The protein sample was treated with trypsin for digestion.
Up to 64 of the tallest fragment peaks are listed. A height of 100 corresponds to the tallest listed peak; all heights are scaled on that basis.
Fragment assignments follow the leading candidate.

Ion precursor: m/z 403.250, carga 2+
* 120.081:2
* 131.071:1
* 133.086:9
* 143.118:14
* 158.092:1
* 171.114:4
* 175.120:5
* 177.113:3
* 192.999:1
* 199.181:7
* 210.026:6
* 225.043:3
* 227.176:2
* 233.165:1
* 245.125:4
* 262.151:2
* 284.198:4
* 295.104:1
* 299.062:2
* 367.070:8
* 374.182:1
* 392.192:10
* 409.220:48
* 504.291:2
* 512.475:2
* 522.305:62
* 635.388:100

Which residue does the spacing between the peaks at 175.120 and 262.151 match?
The residue matching the gap of 87.031 is serine (S), residue mass 87.032.

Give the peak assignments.
immonium F at 120.08 | a2 at 143.12 | y1-NH3 at 158.09 | b2 at 171.11 | y1 at 175.12 | internal IL-CO at 199.18 | internal IL at 227.18 | y2-NH3 at 245.13 | y2 at 262.15 | b3 at 284.20 | y3-NH3 at 392.19 | y3 at 409.22 | y4-H2O at 504.29 | y4 at 522.31 | y5 at 635.39

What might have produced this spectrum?
GILIFSR (confidence 99%)

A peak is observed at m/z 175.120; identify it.
m/z: 175.120 | Ion: y1 | Description: the last residue (R), charge 1+

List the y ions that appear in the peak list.
y1, y2, y3, y4 and y5.